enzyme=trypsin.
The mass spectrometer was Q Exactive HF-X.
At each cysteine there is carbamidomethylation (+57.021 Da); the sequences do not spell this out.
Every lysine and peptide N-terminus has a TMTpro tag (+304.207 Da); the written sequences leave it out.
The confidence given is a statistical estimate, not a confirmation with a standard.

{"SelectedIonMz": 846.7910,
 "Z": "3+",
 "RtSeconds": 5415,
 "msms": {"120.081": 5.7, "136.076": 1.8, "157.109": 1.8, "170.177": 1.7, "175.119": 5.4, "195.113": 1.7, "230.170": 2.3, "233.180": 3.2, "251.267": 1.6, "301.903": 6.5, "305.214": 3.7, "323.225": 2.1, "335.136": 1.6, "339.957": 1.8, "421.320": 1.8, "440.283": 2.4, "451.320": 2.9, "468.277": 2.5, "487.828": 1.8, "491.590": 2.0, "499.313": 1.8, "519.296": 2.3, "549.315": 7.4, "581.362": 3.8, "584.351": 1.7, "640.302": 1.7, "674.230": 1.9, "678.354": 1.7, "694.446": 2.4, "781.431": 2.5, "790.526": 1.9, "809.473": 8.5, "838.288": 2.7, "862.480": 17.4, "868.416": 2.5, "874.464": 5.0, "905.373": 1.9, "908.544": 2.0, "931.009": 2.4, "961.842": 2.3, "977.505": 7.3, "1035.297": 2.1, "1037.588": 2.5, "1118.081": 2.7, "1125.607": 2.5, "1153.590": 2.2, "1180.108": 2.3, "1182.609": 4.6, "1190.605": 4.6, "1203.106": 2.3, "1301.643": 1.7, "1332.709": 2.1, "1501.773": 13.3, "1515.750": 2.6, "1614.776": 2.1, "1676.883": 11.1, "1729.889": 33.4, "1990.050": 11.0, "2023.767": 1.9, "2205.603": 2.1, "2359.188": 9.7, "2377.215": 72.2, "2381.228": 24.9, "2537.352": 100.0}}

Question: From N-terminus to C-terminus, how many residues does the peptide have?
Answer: 19 residues long.

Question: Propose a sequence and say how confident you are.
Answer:
1) YLIDVEGVRPDDAIELFNR, 0.99

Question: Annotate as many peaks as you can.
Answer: 1729.889 y15 | 862.480 y7 | 1501.773 y13 | 1676.883 b12 | 1990.050 b15 | 809.473 b4 | 549.315 y4 | 977.505 y8 | 120.081 imm. F | 175.119 y1 | 874.464 b13^2 | 581.362 b2 | 305.214 whole tag | 1125.607 b17^2 | 468.277 b1 | 1037.588 b6 | 781.431 b11^2 | 694.446 b3 | 931.009 b14^2 | 440.283 a1 | 908.544 b5 | 157.109 y1-H2O | 136.076 imm. Y | 678.354 y5

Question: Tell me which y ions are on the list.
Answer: y1, y4, y5, y7, y8, y13 and y15.

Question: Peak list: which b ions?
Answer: b1, b2, b3, b4, b5, b6, b11, b12, b13, b14, b15 and b17.